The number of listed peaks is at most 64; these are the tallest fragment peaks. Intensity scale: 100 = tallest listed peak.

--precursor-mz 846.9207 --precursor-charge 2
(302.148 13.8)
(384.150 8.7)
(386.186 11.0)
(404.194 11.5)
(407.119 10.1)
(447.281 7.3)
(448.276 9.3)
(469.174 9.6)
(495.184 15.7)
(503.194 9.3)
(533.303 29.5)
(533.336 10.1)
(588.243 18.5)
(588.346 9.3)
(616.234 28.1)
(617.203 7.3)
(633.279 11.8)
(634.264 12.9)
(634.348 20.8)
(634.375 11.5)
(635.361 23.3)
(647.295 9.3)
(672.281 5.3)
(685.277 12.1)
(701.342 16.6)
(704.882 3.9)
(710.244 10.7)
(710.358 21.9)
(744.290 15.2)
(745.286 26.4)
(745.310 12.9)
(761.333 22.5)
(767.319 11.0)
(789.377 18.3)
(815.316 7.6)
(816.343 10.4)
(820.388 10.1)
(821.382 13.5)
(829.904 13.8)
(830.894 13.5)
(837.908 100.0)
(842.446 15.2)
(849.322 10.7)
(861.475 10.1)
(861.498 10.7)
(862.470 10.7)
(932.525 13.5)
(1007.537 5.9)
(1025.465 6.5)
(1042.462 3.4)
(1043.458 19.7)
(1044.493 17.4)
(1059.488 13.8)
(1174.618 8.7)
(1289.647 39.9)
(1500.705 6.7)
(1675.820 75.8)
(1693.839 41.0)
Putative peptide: QFQDNQANLTSALSR (prob. 90%)
Modified residues: none
Theoretical neutral mass: 1691.8227 Da
Mass error: +2.4 ppm
Explained intensity: 36%
Protein: LemA hypothetical (lemA, Q57B67)
Peak labels: {"386.186": "b3-H2O", "404.194": "b3", "533.303": "y5", "616.234": "b5-NH3", "634.348": "y6", "744.290": "b6-NH3", "761.333": "b6", "815.316": "b7-NH3", "837.908": "prec-H2O^2", "861.475": "y8", "932.525": "y9", "1042.462": "b9-NH3", "1059.488": "b9", "1174.618": "y11", "1289.647": "y12", "1500.705": "b14-H2O"}

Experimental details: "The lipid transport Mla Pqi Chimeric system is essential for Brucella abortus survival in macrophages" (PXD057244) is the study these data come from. Derived from Brucella abortus. Sample conditions: material: cell lysate; extract: Strep-tag affinity pull-down of MpcA (MagStrep XT beads). Protein digestion was performed with trypsin. Acquisition instrument: timsTOF Pro.